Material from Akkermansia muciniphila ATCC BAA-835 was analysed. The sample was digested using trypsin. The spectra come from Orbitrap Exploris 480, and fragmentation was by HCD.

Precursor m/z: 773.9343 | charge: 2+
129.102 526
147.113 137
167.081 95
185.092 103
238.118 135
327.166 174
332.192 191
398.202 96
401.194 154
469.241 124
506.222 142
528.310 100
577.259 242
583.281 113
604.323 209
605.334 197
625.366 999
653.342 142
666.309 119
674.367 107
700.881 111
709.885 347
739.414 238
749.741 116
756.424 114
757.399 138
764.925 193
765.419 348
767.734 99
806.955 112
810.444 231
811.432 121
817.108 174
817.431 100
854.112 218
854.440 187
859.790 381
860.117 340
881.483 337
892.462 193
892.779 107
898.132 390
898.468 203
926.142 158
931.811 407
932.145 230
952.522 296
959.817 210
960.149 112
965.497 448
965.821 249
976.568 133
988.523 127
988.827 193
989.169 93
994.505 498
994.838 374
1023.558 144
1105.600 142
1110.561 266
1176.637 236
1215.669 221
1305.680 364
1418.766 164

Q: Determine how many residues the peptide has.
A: 13 residues long.

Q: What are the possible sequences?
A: KLEAEFIRLDGQK
Confidence: high
Also possible: none close

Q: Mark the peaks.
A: y1-H2O (129.102) | y1 (147.113) | y3 (332.192) | y11++ (653.342) | b12++ (700.881) | y12++ (709.885) | precursor-H2O++ (764.925) | precursor-NH3++ (765.419) | y9 (1105.600) | y10 (1176.637) | b10 (1215.669) | y11 (1305.680) | y12 (1418.766)

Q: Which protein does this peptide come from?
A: SLA1 homology domain-containing protein (Amuc_1423, B2UKX2), residues 44 to 56.

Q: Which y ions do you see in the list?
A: y1, y3, y9, y10, y11 and y12.

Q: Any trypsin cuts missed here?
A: Missed cleavage count: 2; located after K1 and R8.

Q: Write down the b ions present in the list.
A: b10 and b12.